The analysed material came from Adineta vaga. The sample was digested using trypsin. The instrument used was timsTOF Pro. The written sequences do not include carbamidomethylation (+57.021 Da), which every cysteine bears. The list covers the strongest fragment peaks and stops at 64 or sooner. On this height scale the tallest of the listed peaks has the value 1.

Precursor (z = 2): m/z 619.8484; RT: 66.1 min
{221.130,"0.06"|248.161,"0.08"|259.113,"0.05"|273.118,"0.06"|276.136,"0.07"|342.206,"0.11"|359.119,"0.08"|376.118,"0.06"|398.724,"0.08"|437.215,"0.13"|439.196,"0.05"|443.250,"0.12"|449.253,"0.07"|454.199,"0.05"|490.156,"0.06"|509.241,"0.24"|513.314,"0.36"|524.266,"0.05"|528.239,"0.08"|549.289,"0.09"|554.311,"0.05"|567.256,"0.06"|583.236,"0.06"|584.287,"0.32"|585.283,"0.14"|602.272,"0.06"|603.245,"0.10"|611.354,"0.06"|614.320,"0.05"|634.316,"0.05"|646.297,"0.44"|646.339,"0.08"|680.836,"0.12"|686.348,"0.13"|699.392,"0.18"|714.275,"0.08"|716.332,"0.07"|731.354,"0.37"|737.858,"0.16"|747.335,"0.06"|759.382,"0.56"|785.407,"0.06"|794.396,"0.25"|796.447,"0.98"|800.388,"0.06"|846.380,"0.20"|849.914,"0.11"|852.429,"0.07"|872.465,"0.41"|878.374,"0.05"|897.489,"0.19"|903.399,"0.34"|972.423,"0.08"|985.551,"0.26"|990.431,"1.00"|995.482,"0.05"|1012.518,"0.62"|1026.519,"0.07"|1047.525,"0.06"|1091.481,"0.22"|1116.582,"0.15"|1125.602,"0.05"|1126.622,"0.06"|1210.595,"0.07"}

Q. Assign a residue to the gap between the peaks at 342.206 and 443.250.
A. Observed difference: 101.044. Matching residue: threonine (T). Residue mass: 101.048.

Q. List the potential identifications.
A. ILDTPWPLQR, probability 99%

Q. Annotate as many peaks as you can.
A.
513.314  y4
699.392  y5
796.447  y6
398.724  y6^2
897.489  y7
449.253  y7^2
1012.518  y8
1125.602  y9
342.206  b3
443.250  b4
995.482  y8-NH3

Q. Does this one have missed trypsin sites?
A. No missed cleavages.

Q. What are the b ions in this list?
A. b3 and b4.

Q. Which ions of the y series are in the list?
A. y4, y5, y6, y7, y8 and y9.